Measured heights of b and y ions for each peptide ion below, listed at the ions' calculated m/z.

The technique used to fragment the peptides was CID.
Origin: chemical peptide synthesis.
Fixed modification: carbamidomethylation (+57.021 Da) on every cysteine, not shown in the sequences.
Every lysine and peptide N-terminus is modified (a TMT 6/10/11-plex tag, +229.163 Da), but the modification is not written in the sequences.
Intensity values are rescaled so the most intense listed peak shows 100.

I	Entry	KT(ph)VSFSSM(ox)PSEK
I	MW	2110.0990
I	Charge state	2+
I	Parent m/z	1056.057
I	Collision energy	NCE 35
376.276(69) <y1>
505.318(18) <y2>
505.755(5) <y7^2>
587.428(43) <b1>
592.350(1) <y3>
622.805(3) <y9^2>
638.341(6) <b7^2>
672.339(12) <y10^2>
689.403(100) <y4>
711.859(6) <b8^2>
760.385(12) <b9^2>
768.442(16) <b2>
803.901(5) <b10^2>
836.439(14) <y5>
867.510(55) <b3>
868.423(59) <b11^2>
923.471(25) <y6>
954.543(16) <b4>
1010.503(53) <y7>
1101.611(15) <b5>
1157.571(19) <y8>
1188.643(6) <b6>
1244.603(54) <y9>
1275.675(3) <b7>
1343.671(62) <y10>
1422.710(29) <b8>
1519.763(1) <b9>
1524.685(12) <y11>
1606.795(1) <b10>
1735.838(14) <b11>
//

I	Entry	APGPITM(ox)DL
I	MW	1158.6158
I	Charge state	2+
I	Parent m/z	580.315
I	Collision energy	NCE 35
247.129(7) <y2>
301.207(82) <b1>
394.164(17) <y3>
398.260(1) <b2>
455.282(17) <b3>
495.212(73) <y4>
552.334(8) <b4>
665.418(100) <b5>
705.349(14) <y6>
766.466(25) <b6>
859.423(92) <y8>
913.501(19) <b7>
1028.528(7) <b8>
//

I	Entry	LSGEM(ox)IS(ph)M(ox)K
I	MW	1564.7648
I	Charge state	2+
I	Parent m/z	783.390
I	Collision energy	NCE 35
343.254(33) <b1>
376.276(56) <y1>
402.200(7) <y4^2>
430.286(24) <b2>
475.718(2) <y5^2>
487.308(21) <b3>
523.311(100) <y2>
540.239(3) <y6^2>
568.750(16) <y7^2>
612.266(5) <y8^2>
616.350(73) <b4>
690.310(39) <y3>
763.386(34) <b5>
803.394(10) <y4>
876.470(52) <b6>
950.429(20) <y5>
1043.468(8) <b7>
1136.493(17) <y7>
1190.504(9) <b8>
1223.525(30) <y8>
//

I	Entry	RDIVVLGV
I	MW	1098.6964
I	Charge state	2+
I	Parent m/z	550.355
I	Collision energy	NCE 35
175.108(4) <y2>
288.192(5) <y3>
357.229(14) <b4^2>
386.271(2) <b1>
387.260(2) <y4>
406.763(46) <b5^2>
463.305(100) <b6^2>
491.816(68) <b7^2>
501.298(83) <b2>
599.413(3) <y6>
614.382(2) <b3>
713.451(12) <b4>
714.440(4) <y7>
812.519(33) <b5>
925.603(14) <b6>
982.625(4) <b7>
//

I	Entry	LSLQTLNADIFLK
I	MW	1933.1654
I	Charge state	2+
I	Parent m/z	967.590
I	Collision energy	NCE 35
343.254(16) <b1>
376.276(29) <y1>
430.286(21) <b2>
489.360(25) <y2>
525.313(6) <y7^2>
543.370(23) <b3>
636.428(40) <y3>
671.429(39) <b4>
749.512(100) <y4>
772.477(29) <b5>
864.539(24) <y5>
885.561(32) <b6>
935.576(31) <y6>
999.604(25) <b7>
1049.619(51) <y7>
1070.641(22) <b8>
1162.703(27) <y8>
1185.668(96) <b9>
1263.751(40) <y9>
1298.752(29) <b10>
1391.810(22) <y10>
1445.820(23) <b11>
1504.894(12) <y11>
1558.904(27) <b12>
1591.926(30) <y12>
//

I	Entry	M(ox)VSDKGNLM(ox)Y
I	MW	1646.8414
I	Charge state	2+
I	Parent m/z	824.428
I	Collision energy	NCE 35
329.117(3) <y2>
377.206(11) <b1>
442.201(3) <y3>
476.274(8) <b2>
518.299(8) <b5^2>
546.810(3) <b6^2>
556.244(1) <y4>
563.306(4) <b3>
603.831(22) <b7^2>
613.265(5) <y5>
660.373(53) <b8^2>
678.333(85) <b4>
733.891(67) <b9^2>
970.523(100) <y6>
1035.591(5) <b5>
1085.550(6) <y7>
1092.612(2) <b6>
1172.582(13) <y8>
1206.655(4) <b7>
1271.650(11) <y9>
1319.739(4) <b8>
//

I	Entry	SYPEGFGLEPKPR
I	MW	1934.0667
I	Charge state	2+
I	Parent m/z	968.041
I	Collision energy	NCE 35
317.202(11) <b1>
480.266(25) <b2>
577.318(2) <b3>
615.364(6) <y9^2>
629.430(1) <y3>
679.885(2) <y10^2>
706.361(21) <b4>
726.482(100) <y4>
728.411(16) <y11^2>
763.382(8) <b5>
809.943(12) <y12^2>
832.458(12) <b11^2>
855.525(7) <y5>
880.985(6) <b12^2>
910.451(15) <b6>
1025.630(15) <y7>
1080.556(10) <b8>
1172.699(6) <y8>
1209.599(60) <b9>
1229.720(29) <y9>
1358.763(5) <y10>
1455.816(52) <y11>
1618.879(7) <y12>
1663.910(2) <b11>
1760.962(3) <b12>
//

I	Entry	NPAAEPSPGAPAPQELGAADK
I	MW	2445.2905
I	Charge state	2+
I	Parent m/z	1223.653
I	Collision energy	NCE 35
344.213(4) <b1>
376.276(14) <y1>
441.266(5) <b2>
491.303(6) <y2>
512.303(17) <b3>
562.340(5) <y3>
583.340(32) <b4>
633.377(2) <y4>
663.367(2) <y11^2>
690.398(16) <y5>
712.383(100) <b5>
775.922(12) <y14^2>
803.482(14) <y6>
809.435(7) <b6>
867.965(20) <y16^2>
896.468(31) <b7>
932.525(8) <y7>
968.005(1) <y18^2>
1050.542(8) <b9>
1052.050(34) <y20^2>
1060.584(3) <y8>
1121.579(49) <b10>
1157.636(52) <y9>
1228.673(1) <y10>
1289.669(22) <b12>
1325.726(83) <y11>
1396.763(9) <y12>
1453.785(5) <y13>
1514.780(2) <b14>
1550.838(49) <y14>
1637.870(5) <y15>
1643.823(6) <b15>
1734.922(80) <y16>
1756.907(5) <b16>
1813.928(2) <b17>
1863.965(6) <y17>
1884.965(3) <b18>
1935.002(5) <y18>
1956.002(3) <b19>
//

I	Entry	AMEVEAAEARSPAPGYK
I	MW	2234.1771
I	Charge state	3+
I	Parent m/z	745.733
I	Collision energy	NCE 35
301.207(5) <b1>
347.210(4) <y4^2>
376.276(9) <y1>
432.248(5) <b2>
474.771(1) <y7^2>
539.339(4) <y2>
552.822(3) <y8^2>
561.290(15) <b3>
588.340(100) <y9^2>
596.361(4) <y3>
644.332(12) <b10^2>
652.862(2) <y10^2>
660.359(7) <b4>
688.380(14) <y11^2>
693.413(32) <y4>
723.899(23) <y12^2>
736.374(6) <b12^2>
764.450(4) <y5>
771.893(8) <b13^2>
788.420(8) <y13^2>
789.401(19) <b5>
837.954(16) <y14^2>
848.930(3) <b15^2>
860.439(8) <b6>
861.503(20) <y6>
902.476(10) <y15^2>
930.462(8) <b16^2>
931.476(14) <b7>
948.535(11) <y7>
967.996(17) <y16^2>
1060.518(24) <b8>
1131.555(3) <b9>
1175.673(1) <y9>
1287.656(1) <b10>
1542.778(1) <b13>
//

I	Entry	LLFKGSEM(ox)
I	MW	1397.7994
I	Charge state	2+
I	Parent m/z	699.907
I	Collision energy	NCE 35
343.254(19) <b1>
439.149(1) <y4>
456.338(18) <b2>
480.836(24) <b4^2>
509.347(9) <b5^2>
552.863(19) <b6^2>
603.407(37) <b3>
617.384(100) <b7^2>
796.407(7) <y5>
943.476(15) <y6>
960.665(4) <b4>
1017.686(1) <b5>
1056.560(15) <y7>
1104.718(2) <b6>
1233.761(2) <b7>
//

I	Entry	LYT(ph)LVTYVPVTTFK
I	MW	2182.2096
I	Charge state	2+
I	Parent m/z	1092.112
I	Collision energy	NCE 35
343.254(8) <b1>
376.276(19) <y1>
506.318(9) <b2>
510.818(1) <y7^2>
523.344(9) <y2>
592.350(2) <y8^2>
624.392(9) <y3>
642.874(3) <y9^2>
687.332(4) <b3>
692.408(3) <y10^2>
725.440(10) <y4>
748.950(3) <y11^2>
800.416(8) <b4>
824.508(4) <y5>
839.457(6) <y12^2>
899.484(34) <b5>
920.989(16) <y13^2>
921.561(100) <y6>
1000.532(13) <b6>
1020.629(47) <y7>
1163.595(9) <b7>
1183.692(22) <y8>
1262.663(34) <b8>
1284.740(63) <y9>
1359.716(2) <b9>
1383.808(27) <y10>
1458.785(2) <b10>
1496.893(26) <y11>
1660.880(2) <b12>
1677.907(2) <y12>
1807.948(9) <b13>
1840.970(7) <y13>
//

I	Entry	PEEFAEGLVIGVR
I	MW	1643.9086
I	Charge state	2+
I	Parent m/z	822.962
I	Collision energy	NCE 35
274.187(2) <y2>
327.223(1) <b1>
328.726(16) <y6^2>
331.209(6) <y3>
357.237(2) <y7^2>
421.758(1) <y8^2>
444.293(7) <y4>
456.266(33) <b2>
457.277(11) <y9^2>
530.811(2) <y10^2>
543.361(8) <y5>
585.308(41) <b3>
595.332(6) <y11^2>
656.445(15) <y6>
659.854(9) <y12^2>
713.467(69) <y7>
732.377(100) <b4>
803.414(28) <b5>
842.509(13) <y8>
913.547(27) <y9>
932.456(41) <b6>
989.478(34) <b7>
1060.615(46) <y10>
1102.562(30) <b8>
1189.658(37) <y11>
1201.630(34) <b9>
1314.714(13) <b10>
1318.700(69) <y12>
1371.736(6) <b11>
1470.804(21) <b12>
//